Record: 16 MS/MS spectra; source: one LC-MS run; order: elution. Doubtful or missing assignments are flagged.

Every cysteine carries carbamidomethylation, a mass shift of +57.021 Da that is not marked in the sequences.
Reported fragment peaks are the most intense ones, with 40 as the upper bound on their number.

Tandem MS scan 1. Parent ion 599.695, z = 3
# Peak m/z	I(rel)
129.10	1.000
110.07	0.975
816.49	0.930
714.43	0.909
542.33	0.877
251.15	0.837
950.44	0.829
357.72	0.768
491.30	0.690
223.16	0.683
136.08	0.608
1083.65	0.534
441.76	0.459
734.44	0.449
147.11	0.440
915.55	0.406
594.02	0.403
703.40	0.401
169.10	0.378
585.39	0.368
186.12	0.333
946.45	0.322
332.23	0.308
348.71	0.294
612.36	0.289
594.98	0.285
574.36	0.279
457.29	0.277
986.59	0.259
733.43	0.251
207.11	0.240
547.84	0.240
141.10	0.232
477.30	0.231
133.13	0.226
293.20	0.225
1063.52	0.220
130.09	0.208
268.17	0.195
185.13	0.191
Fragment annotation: [(147.11, "y1 +K"), (332.23, "y3 +GK"), (574.36, "y5 +LE"), (703.40, "y6 +E"), (816.49, "y7 +L"), (915.55, "y8 +V"), (986.59, "y9 +A"), (1083.65, "y10 +P"), (542.33, "y10 2+"), (457.29, "b4"), (585.39, "b5 +K"), (293.20, "b5 2+"), (714.43, "b6 +E"), (357.72, "b6 2+"), (441.76, "b8 2+ +PA"), (491.30, "b9 2+ +V"), (547.84, "b10 2+ +L"), (612.36, "b11 2+ +E"), (733.43, "b13 2+ +LE"), (129.10, "y1-H2O"), (130.09, "y1-NH3"), (348.71, "b6-H2O 2+"), (594.02, "precursor-NH3 3+"), (141.10, "internal PA-CO"), (169.10, "internal PA"), (186.12, "internal GK"), (268.17, "internal PAV")]
Rank 1: RATKKEPAVLELEGKK, 0.99
Mods: none | Order not fixed by the main ion series: R1-K4, L12-E13, G14-K15

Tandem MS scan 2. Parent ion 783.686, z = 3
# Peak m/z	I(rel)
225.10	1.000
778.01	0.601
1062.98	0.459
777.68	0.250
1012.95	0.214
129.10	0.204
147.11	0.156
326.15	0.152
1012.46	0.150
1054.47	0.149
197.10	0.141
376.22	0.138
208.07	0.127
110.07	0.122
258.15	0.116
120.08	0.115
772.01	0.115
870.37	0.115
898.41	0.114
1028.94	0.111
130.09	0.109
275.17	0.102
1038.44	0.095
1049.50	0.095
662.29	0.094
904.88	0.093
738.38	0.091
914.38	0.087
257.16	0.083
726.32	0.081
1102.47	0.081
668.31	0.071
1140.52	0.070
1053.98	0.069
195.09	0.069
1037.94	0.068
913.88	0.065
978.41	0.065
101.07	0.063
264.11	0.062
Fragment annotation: [(147.11, "y1 +K"), (275.17, "y2 +Q"), (376.22, "y3 +T"), (738.38, "y7"), (898.41, "y8 +C"), (1140.52, "y10 +NQ"), (1012.46, "y17 2+"), (1062.98, "y18 2+ +T"), (225.10, "b2 +SH"), (326.15, "b3 +T"), (668.31, "b6 +GER"), (1049.50, "b9 +PFH"), (662.29, "b11 2+ +CN"), (726.32, "b12 2+ +Q"), (870.37, "b15 2+ +CGA"), (913.88, "b16 2+ +S"), (1037.94, "b18 2+ +FT"), (129.10, "y1-H2O"), (130.09, "y1-NH3"), (257.16, "y2-H2O"), (258.15, "y2-NH3"), (1053.98, "y18-H2O 2+"), (1054.47, "y18-NH3 2+"), (904.88, "b16-H2O 2+"), (978.41, "b17-H2O 2+"), (1028.94, "b18-H2O 2+"), (197.10, "a2"), (777.68, "precursor-H2O 3+"), (778.01, "precursor-NH3 3+"), (101.07, "immonium Q"), (110.07, "immonium H"), (120.08, "immonium F"), (914.38, "b16 2+ isotope"), (1012.95, "y17 2+ isotope"), (1038.44, "b18 2+ isotope")]
Rank 1: SHTGERPFHCNQCGASFTQK, 0.99
Mods: only the fixed ones | Order not fixed by the main ion series: S1-H2, G4-R6, P7-H9, G14-A15

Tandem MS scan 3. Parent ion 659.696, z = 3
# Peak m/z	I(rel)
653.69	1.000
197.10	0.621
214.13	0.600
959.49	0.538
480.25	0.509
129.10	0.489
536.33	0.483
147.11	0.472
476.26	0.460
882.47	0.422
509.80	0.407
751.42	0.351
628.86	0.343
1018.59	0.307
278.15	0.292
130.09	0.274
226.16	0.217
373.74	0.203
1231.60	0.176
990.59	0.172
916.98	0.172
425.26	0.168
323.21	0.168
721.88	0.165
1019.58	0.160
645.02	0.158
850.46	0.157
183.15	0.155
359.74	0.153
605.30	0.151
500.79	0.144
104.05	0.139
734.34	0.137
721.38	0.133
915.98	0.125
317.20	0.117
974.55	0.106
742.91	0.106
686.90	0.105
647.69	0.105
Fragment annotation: [(147.11, "y1 +K"), (278.15, "y2 +M"), (476.26, "y4 +PT"), (605.30, "y5 +E"), (734.34, "y6 +E"), (959.49, "y8 +PK"), (480.25, "y8 2+"), (1231.60, "y12"), (721.38, "y14 2+ +PL"), (882.47, "y17 2+ +PPK"), (214.13, "b2 +GR"), (536.33, "b5 +PPK"), (317.20, "b6 2+ +P"), (373.74, "b7 2+ +L"), (1018.59, "b11"), (509.80, "b11 2+"), (686.90, "b14 2+ +PKE"), (751.42, "b15 2+ +E"), (850.46, "b17 2+ +PT"), (915.98, "b18 2+ +M"), (129.10, "y1-H2O"), (130.09, "y1-NH3"), (197.10, "b2-NH3"), (500.79, "b11-H2O 2+"), (990.59, "a11"), (653.69, "precursor-H2O 3+"), (226.16, "internal PK"), (323.21, "internal PPK"), (104.05, "immonium M"), (721.88, "y14 2+ isotope")]
Rank 1: GRPPKPLGGGTPKEEPTMK, 0.99
Mods: none | Order not fixed by the main ion series: G1-R2, P3-K5, G8-T11, P12-K13, P16-T17

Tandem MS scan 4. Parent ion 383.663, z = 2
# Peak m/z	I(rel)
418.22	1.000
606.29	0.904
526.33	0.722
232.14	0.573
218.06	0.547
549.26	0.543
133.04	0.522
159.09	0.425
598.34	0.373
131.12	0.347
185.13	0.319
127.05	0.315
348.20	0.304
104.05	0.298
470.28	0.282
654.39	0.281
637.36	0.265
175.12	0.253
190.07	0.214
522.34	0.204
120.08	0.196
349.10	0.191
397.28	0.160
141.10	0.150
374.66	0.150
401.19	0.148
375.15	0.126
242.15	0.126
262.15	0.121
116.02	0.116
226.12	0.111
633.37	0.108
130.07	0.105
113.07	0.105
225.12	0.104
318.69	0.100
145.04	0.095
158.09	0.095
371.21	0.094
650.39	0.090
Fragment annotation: [(175.12, "y1 +R"), (232.14, "y2 +G"), (418.22, "y3 +W"), (549.26, "y4 +M"), (606.29, "y5 +G"), (218.06, "b2 +CG"), (349.10, "b3 +M"), (158.09, "y1-NH3"), (401.19, "y3-NH3"), (133.04, "a1"), (190.07, "a2"), (374.66, "precursor-H2O 2+"), (375.15, "precursor-NH3 2+"), (104.05, "immonium M"), (159.09, "immonium W")]
Rank 1: CGMWGR, 0.98
Mods: only the fixed ones | Order not fixed by the main ion series: none

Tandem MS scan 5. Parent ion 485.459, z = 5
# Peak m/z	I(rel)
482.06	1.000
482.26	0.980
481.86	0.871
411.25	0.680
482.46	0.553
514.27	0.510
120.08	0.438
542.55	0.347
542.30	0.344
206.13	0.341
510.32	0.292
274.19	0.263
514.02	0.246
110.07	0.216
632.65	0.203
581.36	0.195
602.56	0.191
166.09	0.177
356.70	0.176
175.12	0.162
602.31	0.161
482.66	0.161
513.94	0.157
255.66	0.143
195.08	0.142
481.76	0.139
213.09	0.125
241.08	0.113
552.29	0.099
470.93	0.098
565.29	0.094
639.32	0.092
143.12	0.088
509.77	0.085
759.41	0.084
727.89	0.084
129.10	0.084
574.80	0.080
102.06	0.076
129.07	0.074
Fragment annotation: [(175.12, "y1 +R"), (274.19, "y2 +V"), (411.25, "y3 +H"), (206.13, "y3 2+"), (510.32, "y4 +V"), (255.66, "y4 2+"), (581.36, "y5 +A"), (356.70, "y6 2+ +M"), (470.93, "y12 3+"), (513.94, "y13 3+ +E"), (552.29, "y14 3+ +D"), (241.08, "b2-NH3"), (639.32, "b5-NH3"), (481.86, "precursor-H2O 5+"), (102.06, "immonium E"), (110.07, "immonium H"), (482.06, "precursor-H2O 5+ isotope"), (482.26, "precursor-H2O 5+ 2nd isotope"), (482.46, "precursor-H2O 5+ 3rd isotope")]
Rank 1: QELERLDEGLRKEDMAVHVR, 0.90
Mods: none | Order not fixed by the main ion series: Q1-L6, G9-D14

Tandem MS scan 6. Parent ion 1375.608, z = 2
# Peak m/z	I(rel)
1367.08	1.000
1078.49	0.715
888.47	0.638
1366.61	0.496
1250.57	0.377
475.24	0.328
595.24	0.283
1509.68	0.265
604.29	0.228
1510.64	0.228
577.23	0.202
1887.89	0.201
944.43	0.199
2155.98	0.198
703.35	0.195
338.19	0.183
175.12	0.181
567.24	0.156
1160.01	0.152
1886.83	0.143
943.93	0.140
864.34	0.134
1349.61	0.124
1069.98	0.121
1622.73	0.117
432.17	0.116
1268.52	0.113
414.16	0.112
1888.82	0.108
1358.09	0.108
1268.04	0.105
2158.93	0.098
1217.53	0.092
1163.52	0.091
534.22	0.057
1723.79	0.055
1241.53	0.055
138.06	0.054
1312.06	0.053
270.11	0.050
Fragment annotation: [(175.12, "y1 +R"), (338.19, "y2 +Y"), (475.24, "y3 +H"), (604.29, "y4 +E"), (703.35, "y5 +V"), (888.47, "y7 +GK"), (1163.52, "y9 +CD"), (1250.57, "y10 +S"), (1349.61, "y11 +V"), (1509.68, "y12 +C"), (1622.73, "y13 +L"), (1723.79, "y14 +T"), (1886.83, "y15 +Y"), (943.93, "y15 2+"), (2155.98, "y18 +PGD"), (1078.49, "y18 2+"), (1160.01, "y19 2+ +Y"), (432.17, "b4"), (595.24, "b5 +Y"), (864.34, "b8 +PGD"), (1241.53, "b11 +YTL"), (1069.98, "y18-NH3 2+"), (414.16, "b4-H2O"), (577.23, "b5-H2O"), (567.24, "a5"), (1366.61, "precursor-H2O 2+"), (1367.08, "precursor-NH3 2+"), (270.11, "internal PGD"), (534.22, "internal PGDYT"), (944.43, "y15 2+ isotope")]
Rank 1: ESTNYPGDYTLCVSCDGKVEHYR, 0.99
Mods: only the fixed ones | Order not fixed by the main ion series: E1-N4, P6-D8, C15-D16, G17-K18

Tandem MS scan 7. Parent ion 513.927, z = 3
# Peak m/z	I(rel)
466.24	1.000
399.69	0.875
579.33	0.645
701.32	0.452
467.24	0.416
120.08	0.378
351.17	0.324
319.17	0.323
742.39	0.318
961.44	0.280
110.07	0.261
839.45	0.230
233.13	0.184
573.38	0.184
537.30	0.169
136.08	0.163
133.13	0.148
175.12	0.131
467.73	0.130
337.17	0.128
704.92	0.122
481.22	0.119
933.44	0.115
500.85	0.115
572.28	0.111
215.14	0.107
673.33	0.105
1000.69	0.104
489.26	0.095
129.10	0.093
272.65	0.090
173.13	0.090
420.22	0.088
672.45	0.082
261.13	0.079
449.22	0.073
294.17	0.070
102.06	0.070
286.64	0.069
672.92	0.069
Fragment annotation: [(175.12, "y1 +R"), (319.17, "y3 +GS"), (466.24, "y4 +F"), (579.33, "y5 +I"), (742.39, "y6 +Y"), (839.45, "y7 +P"), (420.22, "y7 2+"), (294.17, "b2 +HR"), (572.28, "b4 +FM"), (286.64, "b4 2+"), (701.32, "b5 +E"), (351.17, "b5 2+"), (399.69, "b6 2+ +P"), (961.44, "b7 +Y"), (481.22, "b7 2+"), (449.22, "y4-NH3"), (673.33, "a5"), (933.44, "a7"), (233.13, "internal PY-CO"), (261.13, "internal PY"), (102.06, "immonium E"), (110.07, "immonium H"), (120.08, "immonium F"), (136.08, "immonium Y")]
Rank 1: HRFMEPYIFGSR, 0.99
Mods: none | Order not fixed by the main ion series: H1-R2, F3-M4, G10-S11

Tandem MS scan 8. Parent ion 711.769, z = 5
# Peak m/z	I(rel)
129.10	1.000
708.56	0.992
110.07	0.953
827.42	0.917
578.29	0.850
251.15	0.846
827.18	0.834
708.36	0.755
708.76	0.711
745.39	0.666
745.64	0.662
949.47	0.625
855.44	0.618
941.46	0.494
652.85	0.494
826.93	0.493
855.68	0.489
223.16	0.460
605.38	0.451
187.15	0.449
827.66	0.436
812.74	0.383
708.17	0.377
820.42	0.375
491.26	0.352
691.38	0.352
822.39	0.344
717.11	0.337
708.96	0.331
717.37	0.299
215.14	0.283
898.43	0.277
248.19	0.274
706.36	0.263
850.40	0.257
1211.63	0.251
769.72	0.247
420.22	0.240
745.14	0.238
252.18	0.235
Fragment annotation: [(420.22, "y4"), (491.26, "y5 +A"), (578.29, "y6 +S"), (691.38, "y7 +L"), (820.42, "y8 +E"), (949.47, "y9 +E"), (855.44, "y22 3+"), (898.43, "y23 3+ +E"), (941.46, "y24 3+ +E"), (251.15, "b2 +HL"), (605.38, "b5 +LQL"), (223.16, "a2"), (708.17, "precursor-H2O 5+"), (708.36, "precursor-NH3 5+"), (110.07, "immonium H"), (708.56, "precursor-NH3 5+ isotope"), (708.76, "precursor-NH3 5+ 2nd isotope"), (708.96, "precursor-NH3 5+ 3rd isotope")]
Rank 1: HLLQLKEEEEETNRQETEKLKEELSASSAR, 0.90
Mods: none | Order not fixed by the main ion series: H1-L2, L3-L5, E9-K21, S27-R30

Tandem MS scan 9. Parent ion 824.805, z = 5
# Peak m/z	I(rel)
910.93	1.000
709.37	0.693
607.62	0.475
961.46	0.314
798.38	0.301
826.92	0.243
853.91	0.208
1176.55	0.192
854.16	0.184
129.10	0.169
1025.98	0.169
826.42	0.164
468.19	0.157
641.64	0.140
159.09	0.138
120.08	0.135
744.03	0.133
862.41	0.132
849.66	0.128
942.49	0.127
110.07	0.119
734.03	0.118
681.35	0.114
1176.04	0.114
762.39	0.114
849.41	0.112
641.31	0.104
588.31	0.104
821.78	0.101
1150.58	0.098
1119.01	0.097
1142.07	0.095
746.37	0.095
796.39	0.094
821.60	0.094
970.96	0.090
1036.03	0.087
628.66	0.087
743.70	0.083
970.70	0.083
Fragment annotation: [(762.39, "y6"), (798.38, "y14 2+"), (862.41, "y15 2+ +Q"), (910.93, "y16 2+ +P"), (607.62, "y16 3+"), (961.46, "y17 2+ +T"), (641.31, "y17 3+"), (1025.98, "y18 2+ +E"), (1119.01, "y19 2+ +W"), (1176.04, "y20 2+ +N"), (709.37, "b6"), (942.49, "b17 2+"), (628.66, "b17 3+"), (1150.58, "b20 2+ +WET"), (826.92, "b15-H2O 2+"), (1142.07, "b20-NH3 2+"), (468.19, "internal HSQD"), (110.07, "immonium H"), (120.08, "immonium F"), (159.09, "immonium W"), (641.64, "y17 3+ isotope"), (1176.55, "y20 2+ isotope")]
Rank 1: LKHSQDPGTHVVSHFVNWETPQGCGLGFQNSEQSRR, 0.90
Mods: only the fixed ones | Order not fixed by the main ion series: L1-D6, P7-V16, G23-N30, S31-R36

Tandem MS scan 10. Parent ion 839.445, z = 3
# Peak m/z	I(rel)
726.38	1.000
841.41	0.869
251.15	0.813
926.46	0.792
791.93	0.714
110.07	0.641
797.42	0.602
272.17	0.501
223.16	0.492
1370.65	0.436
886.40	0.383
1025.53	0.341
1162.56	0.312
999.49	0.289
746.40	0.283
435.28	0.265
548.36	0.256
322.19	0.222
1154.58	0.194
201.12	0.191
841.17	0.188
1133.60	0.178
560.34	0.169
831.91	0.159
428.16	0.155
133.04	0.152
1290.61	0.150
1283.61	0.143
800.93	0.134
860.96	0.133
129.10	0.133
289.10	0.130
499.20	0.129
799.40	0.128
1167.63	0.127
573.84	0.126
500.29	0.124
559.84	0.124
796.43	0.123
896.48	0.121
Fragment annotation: [(272.17, "y2 +PR"), (500.29, "y4 +VE"), (726.38, "y6 +PE"), (797.42, "y7 +A"), (926.46, "y8 +E"), (1025.53, "y9 +V"), (1154.58, "y10 +E"), (1283.61, "y11 +E"), (1370.65, "y12 +S"), (799.40, "y14 2+ +NI"), (1133.60, "y20 2+"), (251.15, "b2 +HL"), (322.19, "b3 +A"), (435.28, "b4 +I"), (548.36, "b5 +L"), (573.84, "b10 2+"), (746.40, "b13 2+ +SEE"), (223.16, "a2"), (201.12, "internal IS"), (110.07, "immonium H")]
Rank 1: HLAILKENNISEEVEAPEVEPR, 0.99
Mods: none | Order not fixed by the main ion series: H1-L2, K6-N8, N9-I10, P17-E18, V19-E20, P21-R22

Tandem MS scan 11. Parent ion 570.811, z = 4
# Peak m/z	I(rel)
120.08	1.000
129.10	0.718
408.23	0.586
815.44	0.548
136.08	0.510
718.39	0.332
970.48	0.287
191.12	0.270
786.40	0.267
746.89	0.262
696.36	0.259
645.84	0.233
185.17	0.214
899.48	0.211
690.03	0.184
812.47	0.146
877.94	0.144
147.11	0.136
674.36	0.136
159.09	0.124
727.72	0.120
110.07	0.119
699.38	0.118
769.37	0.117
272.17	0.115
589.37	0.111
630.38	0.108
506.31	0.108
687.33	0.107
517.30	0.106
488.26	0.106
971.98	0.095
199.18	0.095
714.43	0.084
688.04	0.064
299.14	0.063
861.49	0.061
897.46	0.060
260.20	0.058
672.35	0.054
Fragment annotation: [(147.11, "y1 +K"), (260.20, "y2 +L"), (517.30, "y4 +EQ"), (630.38, "y5 +I"), (645.84, "y10 2+"), (696.36, "y11 2+ +T"), (746.89, "y12 2+ +T"), (970.48, "y15 2+ +WNF"), (690.03, "y16 3+ +K"), (727.72, "y17 3+ +L"), (129.10, "y1-H2O"), (185.17, "a2"), (120.08, "immonium F"), (136.08, "immonium Y"), (159.09, "immonium W")]
Rank 1: VLKWNFTTPRDEYIEQLK, 0.99
Mods: none | Order not fixed by the main ion series: W4-F6, P9-Y13, E15-Q16

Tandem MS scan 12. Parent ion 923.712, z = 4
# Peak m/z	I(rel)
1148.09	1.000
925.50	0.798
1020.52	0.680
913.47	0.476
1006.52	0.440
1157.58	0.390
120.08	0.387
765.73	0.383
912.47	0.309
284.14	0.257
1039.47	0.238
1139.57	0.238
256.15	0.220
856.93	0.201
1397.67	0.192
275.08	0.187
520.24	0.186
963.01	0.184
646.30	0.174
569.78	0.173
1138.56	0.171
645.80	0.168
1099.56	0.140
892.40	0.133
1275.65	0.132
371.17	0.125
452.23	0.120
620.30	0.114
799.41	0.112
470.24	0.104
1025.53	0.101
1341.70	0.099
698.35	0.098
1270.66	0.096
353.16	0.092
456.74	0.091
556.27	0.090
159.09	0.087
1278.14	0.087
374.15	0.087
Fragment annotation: [(1020.52, "y9"), (1157.58, "y10 +H"), (1270.66, "y11 +I"), (1341.70, "y12 +A"), (799.41, "y14 2+ +QQ"), (856.93, "y15 2+ +D"), (913.47, "y16 2+ +I"), (963.01, "y17 2+ +V"), (1006.52, "y18 2+ +S"), (1099.56, "y19 2+ +W"), (1148.09, "y20 2+ +P"), (765.73, "y20 3+"), (275.08, "b2 +NC"), (374.15, "b3 +V"), (892.40, "b7"), (1039.47, "b8 +F"), (520.24, "b8 2+"), (569.78, "b9 2+ +V"), (620.30, "b10 2+ +T"), (1397.67, "b12 +SA"), (1139.57, "y10-H2O"), (256.15, "internal PW-CO"), (284.14, "internal PW"), (353.16, "internal PWS-H2O"), (371.17, "internal PWS"), (470.24, "internal PWSV"), (698.35, "internal PWSVID"), (120.08, "immonium F"), (159.09, "immonium W")]
Rank 1: NCVNKEFFVTSAPWSVIDQQAIHPELNGATYR, 0.99
Mods: only the fixed ones | Order not fixed by the main ion series: N1-C2, N4-F7, S11-A12, P24-R32

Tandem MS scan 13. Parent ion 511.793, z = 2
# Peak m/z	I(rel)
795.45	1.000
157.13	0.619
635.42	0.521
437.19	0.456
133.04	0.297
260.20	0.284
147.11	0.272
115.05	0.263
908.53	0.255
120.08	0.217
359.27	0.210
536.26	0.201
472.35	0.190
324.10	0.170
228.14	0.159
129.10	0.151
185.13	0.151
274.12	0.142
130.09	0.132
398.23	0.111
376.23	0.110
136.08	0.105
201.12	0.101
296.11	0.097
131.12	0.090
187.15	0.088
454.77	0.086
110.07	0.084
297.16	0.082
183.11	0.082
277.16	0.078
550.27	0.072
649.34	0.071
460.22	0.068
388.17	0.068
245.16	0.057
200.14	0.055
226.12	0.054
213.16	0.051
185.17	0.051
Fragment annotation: [(147.11, "y1 +K"), (260.20, "y2 +L"), (359.27, "y3 +V"), (472.35, "y4 +L"), (635.42, "y5 +Y"), (795.45, "y6 +C"), (398.23, "y6 2+"), (908.53, "y7 +L"), (454.77, "y7 2+"), (115.05, "b1 +[Carbamyl]-A"), (228.14, "b2 +L"), (388.17, "b3 +C"), (129.10, "y1-H2O"), (130.09, "y1-NH3"), (200.14, "a2"), (185.17, "internal LV-CO"), (213.16, "internal LV"), (274.12, "internal LC"), (277.16, "internal YL"), (296.11, "internal CY-CO"), (324.10, "internal CY"), (376.23, "internal YLV"), (437.19, "internal LCY"), (536.26, "internal CYLV"), (550.27, "internal LCYL"), (133.04, "immonium C(cam)"), (136.08, "immonium Y")]
Rank 1: [Carbamyl]-ALCYLVLK, 0.99
Mods: carbamylation on the N-terminus | Order not fixed by the main ion series: none

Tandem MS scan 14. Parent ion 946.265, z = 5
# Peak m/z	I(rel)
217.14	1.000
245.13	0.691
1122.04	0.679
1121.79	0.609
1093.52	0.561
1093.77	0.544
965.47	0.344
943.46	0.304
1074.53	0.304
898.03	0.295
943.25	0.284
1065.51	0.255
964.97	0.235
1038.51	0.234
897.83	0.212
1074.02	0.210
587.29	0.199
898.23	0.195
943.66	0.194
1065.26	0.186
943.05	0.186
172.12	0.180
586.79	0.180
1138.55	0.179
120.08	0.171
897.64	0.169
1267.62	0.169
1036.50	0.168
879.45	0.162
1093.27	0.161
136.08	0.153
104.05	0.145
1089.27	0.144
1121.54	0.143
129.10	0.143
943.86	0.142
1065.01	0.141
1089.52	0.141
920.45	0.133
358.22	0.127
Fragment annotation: [(586.79, "y9 2+"), (964.97, "y16 2+"), (1038.51, "y17 2+ +F"), (1074.02, "y18 2+ +A"), (1138.55, "y19 2+ +E"), (245.13, "b2 +ML"), (358.22, "b3 +L"), (587.29, "b5 +ND"), (129.10, "y1-H2O"), (1065.51, "y18-NH3 2+"), (1089.52, "b18-NH3 2+"), (217.14, "a2"), (104.05, "immonium M"), (120.08, "immonium F"), (136.08, "immonium Y"), (965.47, "y16 2+ isotope"), (1074.53, "y18 2+ isotope")]
Rank 1: MLLNDFLNDQNRDKNSIYSGLEAFGDVKLEDTYFDRDVEK, 0.60 / something unlisted, 0.40

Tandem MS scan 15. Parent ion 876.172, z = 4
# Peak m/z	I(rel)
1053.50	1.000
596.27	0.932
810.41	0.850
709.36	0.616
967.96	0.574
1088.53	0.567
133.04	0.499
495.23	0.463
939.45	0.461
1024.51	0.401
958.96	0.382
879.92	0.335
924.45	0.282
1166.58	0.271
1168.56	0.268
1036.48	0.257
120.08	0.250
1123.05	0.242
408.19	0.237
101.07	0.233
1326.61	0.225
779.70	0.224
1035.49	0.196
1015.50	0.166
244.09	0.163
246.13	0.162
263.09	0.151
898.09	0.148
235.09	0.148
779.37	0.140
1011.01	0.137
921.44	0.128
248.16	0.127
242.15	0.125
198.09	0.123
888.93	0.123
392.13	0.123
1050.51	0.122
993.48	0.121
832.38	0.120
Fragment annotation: [(248.16, "y2 +TK"), (408.19, "y3 +C"), (495.23, "y4 +S"), (596.27, "y5 +T"), (709.36, "y6 +L"), (810.41, "y7 +T"), (939.45, "y8 +E"), (1053.50, "y9 +N"), (1166.58, "y10 +L"), (1326.61, "y11 +C"), (263.09, "b2 +MM"), (392.13, "b3 +E"), (832.38, "b13 2+"), (888.93, "b14 2+ +L"), (924.45, "b15 2+ +A"), (967.96, "b16 2+ +S"), (1024.51, "b17 2+ +L"), (1088.53, "b18 2+ +Q"), (1168.56, "b19 2+ +C"), (779.37, "b19 3+"), (898.09, "b22 3+ +LNE"), (921.44, "y8-H2O"), (1035.49, "y9-H2O"), (879.92, "b14-H2O 2+"), (958.96, "b16-H2O 2+"), (1015.50, "b17-H2O 2+"), (235.09, "a2"), (242.15, "internal LQ"), (244.09, "internal NE"), (101.07, "immonium Q"), (133.04, "immonium C(cam)"), (779.70, "b19 3+ isotope")]
Rank 1: MMEEVEKLCDRLELASLQCLNETLTSCTK, 0.99
Mods: only the fixed ones | Order not fixed by the main ion series: E4-E13, T28-K29

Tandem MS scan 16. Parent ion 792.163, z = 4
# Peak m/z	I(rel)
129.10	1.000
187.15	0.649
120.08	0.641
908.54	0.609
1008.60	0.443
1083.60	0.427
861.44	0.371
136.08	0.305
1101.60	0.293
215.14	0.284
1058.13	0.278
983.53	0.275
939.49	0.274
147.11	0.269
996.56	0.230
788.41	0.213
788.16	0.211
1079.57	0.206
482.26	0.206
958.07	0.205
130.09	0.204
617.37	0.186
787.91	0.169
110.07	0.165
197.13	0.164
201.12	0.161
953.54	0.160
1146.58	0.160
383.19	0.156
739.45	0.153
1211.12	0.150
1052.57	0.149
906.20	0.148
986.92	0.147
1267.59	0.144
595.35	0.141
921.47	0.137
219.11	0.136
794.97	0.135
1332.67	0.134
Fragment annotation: [(147.11, "y1 +K"), (187.15, "y3 2+ +LL"), (739.45, "y6 +HQT"), (983.53, "y8 +DE"), (1146.58, "y9 +Y"), (1079.57, "y19 2+"), (617.37, "b5"), (861.44, "b7 +ED"), (1267.59, "b11"), (129.10, "y1-H2O"), (130.09, "y1-NH3"), (787.91, "precursor-NH3 4+"), (110.07, "immonium H"), (120.08, "immonium F"), (136.08, "immonium Y"), (788.16, "precursor-NH3 4+ isotope"), (788.41, "precursor-NH3 4+ 2nd isotope")]
Rank 1: KVEFLEDFGSDVNKLLNAYDEHQTLLK, 0.90
Mods: none | Order not fixed by the main ion series: K1-L5, E6-D7, G9-D11, V12-A18, D20-E21, H22-T24

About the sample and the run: In terms of species, the sample is from Homo sapiens. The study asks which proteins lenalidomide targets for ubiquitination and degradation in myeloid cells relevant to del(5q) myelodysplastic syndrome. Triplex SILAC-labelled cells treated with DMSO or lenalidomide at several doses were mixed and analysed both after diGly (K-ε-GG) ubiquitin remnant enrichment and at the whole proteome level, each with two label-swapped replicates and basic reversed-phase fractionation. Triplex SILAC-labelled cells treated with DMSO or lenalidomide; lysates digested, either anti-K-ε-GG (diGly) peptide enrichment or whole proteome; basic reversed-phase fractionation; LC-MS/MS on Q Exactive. The peptides result from digestion with trypsin. Peptides were fragmented with HCD.